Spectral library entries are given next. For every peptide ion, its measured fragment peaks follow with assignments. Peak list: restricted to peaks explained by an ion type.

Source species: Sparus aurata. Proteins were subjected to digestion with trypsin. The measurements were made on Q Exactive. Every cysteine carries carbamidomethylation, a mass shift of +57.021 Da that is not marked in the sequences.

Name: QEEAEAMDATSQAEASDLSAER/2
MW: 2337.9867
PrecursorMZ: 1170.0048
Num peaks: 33
175.12 38 y1
201.09 74 int EA
240.10 19 b2-H2O
241.08 43 b2-NH3
258.11 37 b2
272.12 22 int AEA
312.12 22 int EEA-H2O
330.13 24 int EEA
369.14 25 b3-H2O
370.12 54 b3-NH3
387.15 50 b3
441.16 52 b4-NH3
462.23 36 y4
570.20 40 b5-NH3
575.31 77 y5
587.23 33 b5
640.26 19 b6-H2O
641.24 36 b6-NH3
658.26 24 b6
690.34 28 y6
777.37 60 y7
848.41 70 y8
977.45 59 y9
1048.48 100 y10
1160.99 45 prec-H2O++
1176.54 27 y11
1263.57 77 y12
1364.62 92 y13
1435.67 79 y14
1550.69 94 y15
1681.72 88 y16
1752.76 50 y17
1881.80 35 y18
ID confidence: 0.99